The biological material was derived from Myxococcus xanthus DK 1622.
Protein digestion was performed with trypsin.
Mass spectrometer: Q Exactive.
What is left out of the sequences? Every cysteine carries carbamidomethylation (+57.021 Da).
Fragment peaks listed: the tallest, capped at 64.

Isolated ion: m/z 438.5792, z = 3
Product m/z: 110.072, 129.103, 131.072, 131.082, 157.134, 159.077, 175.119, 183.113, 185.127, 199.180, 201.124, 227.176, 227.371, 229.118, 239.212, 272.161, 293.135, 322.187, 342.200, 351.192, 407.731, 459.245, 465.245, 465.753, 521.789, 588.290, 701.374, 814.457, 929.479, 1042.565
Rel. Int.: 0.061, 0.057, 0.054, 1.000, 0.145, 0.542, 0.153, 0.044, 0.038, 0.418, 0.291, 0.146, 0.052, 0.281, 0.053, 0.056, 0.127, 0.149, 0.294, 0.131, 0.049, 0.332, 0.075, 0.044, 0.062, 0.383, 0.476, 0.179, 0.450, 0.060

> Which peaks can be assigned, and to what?
y1 +R (175.119), y2 +F (322.187), y3 +H (459.245), y4 +E (588.290), y5 +L (701.374), y5²⁺ (351.192), y6 +L (814.457), y6²⁺ (407.731), y7 +D (929.479), y7²⁺ (465.245), y8 +L (1042.565), y8²⁺ (521.789), b2 +SA (159.077), b3 +L (272.161), a2 (131.082), internal AL-CO (157.134), internal AL (185.127), internal LL-CO (199.180), internal LD-CO (201.124), internal LL (227.176), internal LD (229.118), internal LLD (342.200), immonium H (110.072)

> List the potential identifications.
{"SALLDLLEHFR": "99%"}

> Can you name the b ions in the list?
b2 and b3.

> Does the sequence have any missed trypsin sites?
Count: 0.